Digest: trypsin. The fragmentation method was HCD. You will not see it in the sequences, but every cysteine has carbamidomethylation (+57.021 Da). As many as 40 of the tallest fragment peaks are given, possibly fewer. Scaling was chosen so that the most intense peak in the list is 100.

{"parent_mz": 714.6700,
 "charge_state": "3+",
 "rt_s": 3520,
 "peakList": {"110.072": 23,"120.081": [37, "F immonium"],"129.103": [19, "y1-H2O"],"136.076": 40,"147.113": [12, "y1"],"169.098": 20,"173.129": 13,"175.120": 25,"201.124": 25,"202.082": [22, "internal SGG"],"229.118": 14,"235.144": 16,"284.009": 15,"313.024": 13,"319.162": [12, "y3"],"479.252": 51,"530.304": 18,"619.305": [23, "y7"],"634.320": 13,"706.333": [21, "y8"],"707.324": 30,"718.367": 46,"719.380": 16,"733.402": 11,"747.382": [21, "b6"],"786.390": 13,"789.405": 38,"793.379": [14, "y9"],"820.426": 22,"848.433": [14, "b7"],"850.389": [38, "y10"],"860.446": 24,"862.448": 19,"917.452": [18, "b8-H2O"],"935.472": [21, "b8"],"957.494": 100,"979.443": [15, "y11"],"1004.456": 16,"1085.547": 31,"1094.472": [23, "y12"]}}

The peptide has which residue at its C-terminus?
K, lysine.

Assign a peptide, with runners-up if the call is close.
* FRNESITSLDEGSSGGSVGN[+0.9840]K 0.99